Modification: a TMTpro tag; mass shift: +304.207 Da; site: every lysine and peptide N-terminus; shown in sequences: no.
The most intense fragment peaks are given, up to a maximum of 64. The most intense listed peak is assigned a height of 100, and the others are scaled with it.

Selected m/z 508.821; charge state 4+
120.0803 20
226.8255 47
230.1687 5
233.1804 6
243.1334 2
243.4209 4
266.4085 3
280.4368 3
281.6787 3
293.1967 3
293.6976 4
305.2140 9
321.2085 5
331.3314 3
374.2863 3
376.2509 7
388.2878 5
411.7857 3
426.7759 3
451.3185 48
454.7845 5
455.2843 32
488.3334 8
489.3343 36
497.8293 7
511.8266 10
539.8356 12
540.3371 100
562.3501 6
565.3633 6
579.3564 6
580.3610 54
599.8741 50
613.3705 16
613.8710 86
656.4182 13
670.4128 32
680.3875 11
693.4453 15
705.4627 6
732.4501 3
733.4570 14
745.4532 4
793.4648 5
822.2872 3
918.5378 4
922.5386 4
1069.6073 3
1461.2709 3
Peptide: DKGIGFLIEK (firm)
PTMs: only the fixed ones; Formula: C76[13C]21H161N15[15N]6O24; Bonds covered: 8 of 9; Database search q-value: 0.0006; Source protein: Phosphoglycerate kinase (pgk, P62410); Residues: 170-179; Protein's organism: Bdellovibrio bacteriovorus; Measured neutral mass: 2031.255 Da
Assigned peaks: b(5)^2+ 540.3371, b(6)^2+ 613.8710, y(2) 580.3610, y(1) 451.3185, b(7)^2+ 670.4128, b(3)^2+ 455.2843, immonium F 120.0803, y(3) 693.4453, b(4)^2+ 511.8266, tag ion 305.2140, y(7)^2+ 562.3501, b(2)^2+ 426.7759, y(2)-18^2+ 281.6787, int(IE) 243.1334

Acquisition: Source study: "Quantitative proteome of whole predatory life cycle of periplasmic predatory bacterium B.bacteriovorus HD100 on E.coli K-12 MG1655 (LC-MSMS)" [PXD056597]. The sample material stems from Bdellovibrio bacteriovorus HD100. Conditions of this sample: strain: HD100 and K-12 MG1655; material: cell pellet; genotype: wild type; medium: Ca/HEPES buffer. Cleavage enzyme: trypsin. Spectra were acquired on Orbitrap Fusion Lumos.